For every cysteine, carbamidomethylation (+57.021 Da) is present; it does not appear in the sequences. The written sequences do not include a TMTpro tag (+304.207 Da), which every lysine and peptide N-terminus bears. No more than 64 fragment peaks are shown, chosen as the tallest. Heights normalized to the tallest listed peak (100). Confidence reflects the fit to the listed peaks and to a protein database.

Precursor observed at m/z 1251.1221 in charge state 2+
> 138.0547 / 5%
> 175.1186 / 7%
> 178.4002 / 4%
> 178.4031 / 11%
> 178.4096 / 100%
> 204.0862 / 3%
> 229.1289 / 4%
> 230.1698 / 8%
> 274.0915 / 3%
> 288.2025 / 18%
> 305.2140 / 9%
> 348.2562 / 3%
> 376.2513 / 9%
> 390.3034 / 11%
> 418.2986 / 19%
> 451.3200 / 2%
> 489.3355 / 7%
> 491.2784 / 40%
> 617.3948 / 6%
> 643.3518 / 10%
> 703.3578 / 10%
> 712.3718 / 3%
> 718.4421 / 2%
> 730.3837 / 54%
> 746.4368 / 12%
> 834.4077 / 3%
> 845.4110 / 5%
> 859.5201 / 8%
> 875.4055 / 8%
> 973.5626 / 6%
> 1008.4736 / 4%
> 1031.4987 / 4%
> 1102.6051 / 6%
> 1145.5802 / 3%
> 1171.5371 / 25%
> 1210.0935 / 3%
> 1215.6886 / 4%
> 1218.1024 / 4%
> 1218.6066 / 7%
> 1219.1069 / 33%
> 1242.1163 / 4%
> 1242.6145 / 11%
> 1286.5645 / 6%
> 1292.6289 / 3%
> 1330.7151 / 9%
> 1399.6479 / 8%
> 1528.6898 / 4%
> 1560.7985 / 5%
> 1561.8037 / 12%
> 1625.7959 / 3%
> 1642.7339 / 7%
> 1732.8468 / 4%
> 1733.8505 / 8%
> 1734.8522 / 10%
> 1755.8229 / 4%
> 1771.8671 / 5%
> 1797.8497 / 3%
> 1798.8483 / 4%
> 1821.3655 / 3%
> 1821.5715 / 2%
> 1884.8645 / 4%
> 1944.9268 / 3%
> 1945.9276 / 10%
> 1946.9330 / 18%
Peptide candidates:
1. IAQELNELDYYDSPSVNAR (0.99)
PTMs: only the fixed ones; Elemental formula: C103[13C]7H170N26[15N]2O38; Calculated mass: 2500.2406 Da; Precursor error: -4.4 ppm; Matched intensity: 42%; Cleavages seen: 14 of 18; Protein: Alpha-actinin-1 (ACTN1, P12814); Species: Homo sapiens; Termini: one end was not made by the enzyme; Order not fixed by the main ion series: P14-A18
Identified fragments:
  175.1186 y1
  229.1289 y2-NH3
  305.2140 tag ion
  390.3034 a1
  418.2986 b1
  489.3355 b2
  617.3948 b3
  643.3518 y6
  712.3718 y7-H2O
  718.4421 a4
  730.3837 y7
  746.4368 b4
  845.4110 y8
  859.5201 b5
  973.5626 b6
  1008.4736 y9
  1102.6051 b7
  1171.5371 y10
  1215.6886 b8
  1242.1163 precursor-H2O^2
  1242.6145 precursor-NH3^2
  1286.5645 y11
  1330.7151 b9
  1399.6479 y12
  1528.6898 y13
  1642.7339 y14
  1755.8229 y15
  1771.8671 b12
  1884.8645 y16

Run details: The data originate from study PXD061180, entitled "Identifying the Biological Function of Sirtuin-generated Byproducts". This sample is of Homo sapiens origin. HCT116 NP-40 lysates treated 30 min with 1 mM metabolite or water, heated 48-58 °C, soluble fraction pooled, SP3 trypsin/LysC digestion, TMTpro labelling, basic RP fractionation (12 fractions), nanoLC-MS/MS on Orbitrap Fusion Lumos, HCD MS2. Sample conditions: strain: HCT116; material: cell lysate; extract: soluble fraction after 48-58 °C heat gradient; multiplexed treatments: water control, O-acetyl-ADP-ribose, ADP-ribose, nicotinamide, NAD, AMP (1 mM each). Proteolytic enzyme: trypsin. Fragmentation by HCD; spectra measured on Orbitrap Fusion Lumos.